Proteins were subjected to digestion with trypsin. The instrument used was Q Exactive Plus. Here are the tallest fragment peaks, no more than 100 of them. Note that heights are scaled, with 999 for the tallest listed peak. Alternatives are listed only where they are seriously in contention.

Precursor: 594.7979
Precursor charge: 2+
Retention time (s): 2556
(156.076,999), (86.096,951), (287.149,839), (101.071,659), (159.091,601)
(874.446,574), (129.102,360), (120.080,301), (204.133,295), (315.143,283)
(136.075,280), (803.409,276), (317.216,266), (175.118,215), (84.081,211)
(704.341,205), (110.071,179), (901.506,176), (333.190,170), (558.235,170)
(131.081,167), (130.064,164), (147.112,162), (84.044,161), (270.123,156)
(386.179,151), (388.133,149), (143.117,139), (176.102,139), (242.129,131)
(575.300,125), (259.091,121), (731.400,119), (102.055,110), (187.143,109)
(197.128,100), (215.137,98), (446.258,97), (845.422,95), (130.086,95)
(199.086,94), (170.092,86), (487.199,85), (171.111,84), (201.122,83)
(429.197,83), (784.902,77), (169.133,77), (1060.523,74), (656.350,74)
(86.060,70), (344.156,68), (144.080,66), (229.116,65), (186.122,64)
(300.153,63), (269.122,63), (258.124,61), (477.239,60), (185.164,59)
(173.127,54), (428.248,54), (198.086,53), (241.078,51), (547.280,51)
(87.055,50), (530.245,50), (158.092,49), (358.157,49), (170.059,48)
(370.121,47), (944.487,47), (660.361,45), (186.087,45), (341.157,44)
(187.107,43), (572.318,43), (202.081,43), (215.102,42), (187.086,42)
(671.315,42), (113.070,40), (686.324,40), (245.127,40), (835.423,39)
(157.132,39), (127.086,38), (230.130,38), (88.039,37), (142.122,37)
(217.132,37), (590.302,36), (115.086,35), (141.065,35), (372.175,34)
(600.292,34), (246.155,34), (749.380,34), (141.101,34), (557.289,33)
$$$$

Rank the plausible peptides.
(+57.02)-AWAVEEEIGK (prob. 85%)

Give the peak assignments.
immonium L/I (86.096), a2 (287.149), a1 (101.071), immonium W (159.091), y8 (874.446), y1-H2O (129.102), y2 (204.133), b2 (315.143), y7 (803.409), y3 (317.216), immonium K-NH3 (84.081), y6 (704.341), y1 (147.112), immonium E-H2O (84.044), b3 (386.179), internal-EEE (388.133), internal-AV-CO (143.117), y5 (575.300), internal-EE (259.091), immonium E (102.055), y4 (446.258), y1-NH3 (130.086), internal-VEEE (487.199), internal-AV (171.111), internal-VE-CO (201.122), internal-AVEE (429.197), y9 (1060.523), internal-VE (229.116), y2-H2O (186.122), internal-AVE (300.153), internal-WA (258.124), y4-H2O (428.248), internal-EE-H2O (241.078), internal-VEE (358.157), internal-EEE-H2O (370.121), y2-NH3 (187.107), y6-H2O (686.324), internal-EEI (372.175), y5-H2O (557.289)